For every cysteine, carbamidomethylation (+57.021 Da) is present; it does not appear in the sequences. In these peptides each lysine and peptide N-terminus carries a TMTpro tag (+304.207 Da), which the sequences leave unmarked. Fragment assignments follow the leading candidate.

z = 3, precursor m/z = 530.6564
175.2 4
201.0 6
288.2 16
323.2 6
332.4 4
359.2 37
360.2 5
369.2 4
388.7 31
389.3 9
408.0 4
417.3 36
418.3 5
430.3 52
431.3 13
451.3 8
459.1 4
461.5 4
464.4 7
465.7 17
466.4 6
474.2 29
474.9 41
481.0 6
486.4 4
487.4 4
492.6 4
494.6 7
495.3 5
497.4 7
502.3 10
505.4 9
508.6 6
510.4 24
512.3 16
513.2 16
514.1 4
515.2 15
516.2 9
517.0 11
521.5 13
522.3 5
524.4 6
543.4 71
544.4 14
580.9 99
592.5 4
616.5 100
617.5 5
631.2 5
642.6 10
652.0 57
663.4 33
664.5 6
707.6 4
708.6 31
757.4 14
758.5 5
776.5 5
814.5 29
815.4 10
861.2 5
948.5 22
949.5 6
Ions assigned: y1 = 175.2, y2 = 288.2, y3 = 359.2, y4 = 430.3, y5 = 543.4, y6 = 642.6, y7 = 757.4, y8 = 814.5, y9²⁺ = 464.4, b2 = 505.4, b3 = 592.5, b4 = 663.4, b5 = 776.5, b6²⁺ = 417.3, b7 = 948.5, b7²⁺ = 474.9, b8²⁺ = 524.4, b9²⁺ = 580.9, b10²⁺ = 616.5, b11²⁺ = 652.0, b12²⁺ = 708.6, b8-H2O²⁺ = 515.2, y3 13C = 360.2, y4 13C = 431.3, y5 13C = 544.4, b4 13C = 664.5, y8 13C = 815.4, b7 13C = 949.5
Best match: SLSALGDVIAALR (confidence 99%)
Elemental formula: C64[13C]7H125N17[15N]2O21 | Error: +0.0 ppm | Intensity explained: 71% | Cleavages seen: 11 of 12 | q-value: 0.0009 | Organism: Homo sapiens | Order taken from the database: S1-L2

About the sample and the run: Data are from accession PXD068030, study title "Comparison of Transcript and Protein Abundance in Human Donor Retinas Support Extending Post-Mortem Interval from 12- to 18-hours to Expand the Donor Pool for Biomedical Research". Material from Homo sapiens was analysed. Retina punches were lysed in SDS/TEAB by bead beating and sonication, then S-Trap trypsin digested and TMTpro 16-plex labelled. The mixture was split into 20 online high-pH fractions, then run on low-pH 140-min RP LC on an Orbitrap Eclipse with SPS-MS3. Conditions of this sample: material: retina (macular punch inferior to fovea); mixed in multiplex: post-mortem interval 12 h and 18 h, 7 donors; fraction: high pH fraction 33% acetonitrile. enzyme=trypsin. Instrument: Orbitrap Eclipse, CID. Fragment masses are of low resolution, good to about 0.5 m/z.